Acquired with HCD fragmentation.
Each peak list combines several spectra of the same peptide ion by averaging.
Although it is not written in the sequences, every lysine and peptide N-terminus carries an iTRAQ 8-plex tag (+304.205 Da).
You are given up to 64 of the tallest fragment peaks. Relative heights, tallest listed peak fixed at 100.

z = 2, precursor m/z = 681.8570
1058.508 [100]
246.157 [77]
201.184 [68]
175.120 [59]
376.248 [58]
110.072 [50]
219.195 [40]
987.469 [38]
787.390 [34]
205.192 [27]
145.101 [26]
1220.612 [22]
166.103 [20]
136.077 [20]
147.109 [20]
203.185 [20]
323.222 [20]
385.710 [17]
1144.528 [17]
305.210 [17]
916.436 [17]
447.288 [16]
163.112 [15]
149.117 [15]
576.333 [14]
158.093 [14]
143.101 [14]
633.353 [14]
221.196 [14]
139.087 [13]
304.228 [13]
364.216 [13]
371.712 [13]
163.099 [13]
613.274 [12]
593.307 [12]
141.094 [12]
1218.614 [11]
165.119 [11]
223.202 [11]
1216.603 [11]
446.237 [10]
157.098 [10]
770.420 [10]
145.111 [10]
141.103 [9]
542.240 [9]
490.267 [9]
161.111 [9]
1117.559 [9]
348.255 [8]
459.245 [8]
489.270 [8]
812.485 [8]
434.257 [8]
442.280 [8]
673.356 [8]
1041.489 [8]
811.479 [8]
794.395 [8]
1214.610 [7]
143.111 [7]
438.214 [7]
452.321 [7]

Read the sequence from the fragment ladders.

Charge 2+ and m/z 681.8570 put the neutral mass of the precursor at 1361.699 Da.

y series | from C-terminus | start H2O + H+ (19.018):
y1 175.120: +156.102 = R
y2 246.157: +71.037 = A
y4 446.237: +200.080 = possibly A + E, or C + P (order not shown)
y5 593.307: +147.070 = F
y7 787.390: +194.083 = possibly G + H (order not shown)
y8 916.436: +129.046 = E
y9 987.469: +71.033 = A
Difference between MH+ and the last y ion: 375.24 = A with the terminal +304.21

Here is the b series, read from the N-terminus and starting from a proton (1.007):
b1 376.248: +375.241 = A with the terminal +304.21
b2 447.288: +71.040 = A
b3 576.333: +129.045 = E
b4 633.353: +57.020 = G
b5 770.420: +137.067 = H
b 1117.559: +347.139 = a gap, not read here
Gap from the last b ion to MH+ - H2O: 227.14 = possibly A + R, or L/I + N, or Q + V (order not shown)

The steps fix AAEGHF(200.080 Da)AR, where a mass stands for residues that they leave open.

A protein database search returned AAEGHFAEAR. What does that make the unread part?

200.080: AE, 200.080 by calculation
Whole peptide: calculated 1361.699 Da, measured 1361.699.

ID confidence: firm
Matched peaks: 246.16: y2+, 175.12: y1+, 376.25: b1+, 110.07: imm H, 987.47: y9+, 787.39: y7+, 385.71: b5++, 305.21: tag ion, 916.44: y8+, 447.29: b2+, 576.33: b3+, 158.09: y1-NH3+, 633.35: b4+, 593.31: y5+, 446.24: y4+, 770.42: b5+, 1117.56: b8+, 348.26: a1+, 459.25: b6++, 673.36: parent-NH3++